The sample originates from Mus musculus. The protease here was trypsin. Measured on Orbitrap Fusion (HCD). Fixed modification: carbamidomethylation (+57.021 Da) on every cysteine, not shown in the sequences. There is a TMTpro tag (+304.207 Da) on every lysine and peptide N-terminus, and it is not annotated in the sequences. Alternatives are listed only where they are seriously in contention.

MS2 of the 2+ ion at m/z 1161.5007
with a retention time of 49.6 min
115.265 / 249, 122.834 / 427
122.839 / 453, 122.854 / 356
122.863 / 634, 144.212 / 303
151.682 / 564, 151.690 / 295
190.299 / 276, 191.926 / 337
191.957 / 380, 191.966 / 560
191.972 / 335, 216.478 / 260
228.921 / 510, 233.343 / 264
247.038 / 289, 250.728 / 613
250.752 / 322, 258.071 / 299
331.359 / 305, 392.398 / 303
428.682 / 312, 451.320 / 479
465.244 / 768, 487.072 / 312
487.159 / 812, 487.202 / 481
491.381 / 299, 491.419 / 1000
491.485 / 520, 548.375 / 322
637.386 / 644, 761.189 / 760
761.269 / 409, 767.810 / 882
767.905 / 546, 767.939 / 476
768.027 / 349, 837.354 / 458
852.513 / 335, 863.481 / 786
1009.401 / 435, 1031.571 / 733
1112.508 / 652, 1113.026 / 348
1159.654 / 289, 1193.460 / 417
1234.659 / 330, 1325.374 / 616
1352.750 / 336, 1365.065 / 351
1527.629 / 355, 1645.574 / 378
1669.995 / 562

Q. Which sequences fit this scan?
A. CPCDGDS[Phospho]DPAPEGEK (0.99)

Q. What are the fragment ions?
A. 451.320 y1, 465.244 b1, 637.386 y3, 837.354 b4, 863.481 y5, 1009.401 b6, 1031.571 y7, 1112.508 prec-98(2+), 1193.460 b8-98

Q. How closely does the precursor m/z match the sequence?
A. That is an error of +1.3 ppm, since the calculated m/z is 1161.4992.

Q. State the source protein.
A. Palmitoyltransferase ZDHHC6 (Zdhhc6, Q9CPV7), residues 396 to 410.

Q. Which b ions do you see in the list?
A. b1, b4 and b6.

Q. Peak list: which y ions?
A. y1, y3, y5 and y7.